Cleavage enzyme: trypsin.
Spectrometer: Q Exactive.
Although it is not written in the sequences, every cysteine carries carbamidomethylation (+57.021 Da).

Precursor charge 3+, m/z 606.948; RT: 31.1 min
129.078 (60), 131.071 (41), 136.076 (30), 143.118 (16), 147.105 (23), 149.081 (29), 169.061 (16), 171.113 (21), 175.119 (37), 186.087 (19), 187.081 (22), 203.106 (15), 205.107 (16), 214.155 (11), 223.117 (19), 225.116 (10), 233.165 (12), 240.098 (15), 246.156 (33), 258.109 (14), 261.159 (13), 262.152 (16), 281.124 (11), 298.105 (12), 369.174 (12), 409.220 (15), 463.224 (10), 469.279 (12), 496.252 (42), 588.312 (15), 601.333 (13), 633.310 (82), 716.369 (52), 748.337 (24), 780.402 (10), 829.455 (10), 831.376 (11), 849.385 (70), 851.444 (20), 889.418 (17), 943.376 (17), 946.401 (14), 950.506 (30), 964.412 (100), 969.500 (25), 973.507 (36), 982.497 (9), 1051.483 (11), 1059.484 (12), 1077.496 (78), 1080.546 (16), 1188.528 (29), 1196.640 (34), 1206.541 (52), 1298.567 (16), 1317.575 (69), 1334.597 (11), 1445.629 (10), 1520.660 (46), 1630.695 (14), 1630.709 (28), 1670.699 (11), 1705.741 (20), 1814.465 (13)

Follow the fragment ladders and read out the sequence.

Precursor (3+) at m/z 606.948: neutral mass 1817.822 Da.

With water plus a proton (19.018) as the starting point, the y ladder from the C-terminus reads:
y1 175.119: +156.101 = R
y2 262.152: +87.033 = S
y3 409.220: +147.068 = F
y4 496.252: +87.032 = S
y5 633.310: +137.058 = H
y6 748.337: +115.027 = D
y7 849.385: +101.048 = T
y8 964.412: +115.027 = D
y9 1077.496: +113.084 = L/I
y10 1206.541: +129.045 = E
y11 1334.597: +128.056 = Q
y(n) 1520.660: +186.063 = a gap, perhaps W, or A + D, or E + G
y(n) 1705.741: +185.081 = a gap, perhaps A + N, or G + Q
Interval from the last y ion to the full peptide (MH+): 113.09 = L/I

Putting the steps together: L[185.081][186.063]QELDTDHSFSR. This is not a full sequence. Mass does not tell L from I, so L stands for either.

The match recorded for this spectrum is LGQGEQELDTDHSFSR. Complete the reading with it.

GQ weighs 185.080, for the gap of 185.081.
GE weighs 186.064, for the gap of 186.063.
The whole peptide comes to 1817.818 Da, against 1817.822 measured.

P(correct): 99%
Assignments: y1 at 175.119, y2 at 262.152, y3 at 409.220, y4 at 496.252, y5 at 633.310, y6 at 748.337, y7 at 849.385, y8 at 964.412, y9 at 1077.496, y10 at 1206.541, y11 at 1334.597, y13 at 1520.660, y15 at 1705.741, b2 at 171.113, y7-H2O at 831.376, y8-H2O at 946.401, y9-H2O at 1059.484, y10-H2O at 1188.528, y11-NH3 at 1317.575, y12-H2O at 1445.629, y14-H2O at 1630.709, a2 at 143.118, internal GQ at 186.087, internal EQ-H2O at 240.098, internal EQ at 258.109